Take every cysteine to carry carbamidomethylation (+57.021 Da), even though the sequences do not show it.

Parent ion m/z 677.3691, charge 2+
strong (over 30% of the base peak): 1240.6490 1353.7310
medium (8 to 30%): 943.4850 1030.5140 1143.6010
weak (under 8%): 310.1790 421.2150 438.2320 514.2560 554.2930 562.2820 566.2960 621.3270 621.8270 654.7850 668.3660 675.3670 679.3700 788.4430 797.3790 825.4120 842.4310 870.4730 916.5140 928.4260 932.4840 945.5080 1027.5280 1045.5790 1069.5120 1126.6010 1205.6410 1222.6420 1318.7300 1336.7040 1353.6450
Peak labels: 310.18: y2+; 421.22: y3-NH3+; 438.23: y3+; 562.28: internal PLSTY; 566.30: y4+; 668.37: p-H2O++; 675.37: b6+; 679.37: y5+; 788.44: b7+; 825.41: y6-NH3+; 842.43: y6+; 916.51: b8+; 943.49: y7+; 1027.53: b9-NH3+; 1030.51: y8+; 1143.60: y9+; 1222.64: y10-H2O+; 1240.65: y10+; 1353.73: p+
Rank 1: LPLSTYLQQYK
ID confidence: very high
Mods: none; Monoisotopic mass: 1352.7340 Da; Backbone bonds with an ion: 9 of 10; Species: Periconia digitata; Order taken from the database: Y10-K11

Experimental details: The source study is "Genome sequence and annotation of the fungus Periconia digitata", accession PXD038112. The sample material stems from Periconia digitata. Recorded for this sample: strain: Y3 (CNCM I-4278); material: mycelium. Digested with trypsin. Instrument used: timsTOF Pro.